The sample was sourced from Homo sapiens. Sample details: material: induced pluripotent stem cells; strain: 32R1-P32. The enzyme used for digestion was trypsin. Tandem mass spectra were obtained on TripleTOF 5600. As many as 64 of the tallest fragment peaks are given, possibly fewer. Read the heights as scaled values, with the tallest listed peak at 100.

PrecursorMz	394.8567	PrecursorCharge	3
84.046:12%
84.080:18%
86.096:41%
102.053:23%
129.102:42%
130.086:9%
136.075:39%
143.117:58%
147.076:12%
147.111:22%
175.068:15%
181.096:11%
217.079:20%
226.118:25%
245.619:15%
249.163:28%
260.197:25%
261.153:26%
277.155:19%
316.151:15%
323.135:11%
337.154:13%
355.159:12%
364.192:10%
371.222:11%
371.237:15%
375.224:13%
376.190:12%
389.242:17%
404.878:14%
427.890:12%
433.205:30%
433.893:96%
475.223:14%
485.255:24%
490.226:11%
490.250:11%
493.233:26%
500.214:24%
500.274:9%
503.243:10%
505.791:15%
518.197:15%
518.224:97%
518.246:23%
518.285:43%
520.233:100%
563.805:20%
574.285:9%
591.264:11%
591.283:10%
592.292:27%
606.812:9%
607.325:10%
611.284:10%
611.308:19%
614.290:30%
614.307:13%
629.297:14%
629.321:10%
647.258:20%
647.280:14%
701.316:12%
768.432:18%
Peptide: YLSEVASGDNK, probability 99%
From protein: 14-3-3 protein beta/alpha (YWHAB, P31946) | Protein positions: 130-140 | Species: Homo sapiens | Observed mass: 1181.548 Da
Peak annotations:
m/z 520.233: y5
m/z 129.102: y1-H2O
m/z 86.096: immonium L/I
m/z 136.075: immonium Y
m/z 433.205: y4
m/z 249.163: a2
m/z 592.292: b5
m/z 261.153: y2
m/z 493.233: b4
m/z 102.053: immonium E
m/z 147.111: y1
m/z 277.155: b2
m/z 84.080: immonium K-NH3
m/z 316.151: internal SEV
m/z 475.223: b4-H2O
m/z 84.046: immonium E-H2O
m/z 376.190: y3
m/z 591.264: y6
m/z 364.192: b3
m/z 130.086: y1-NH3
m/z 574.285: b5-H2O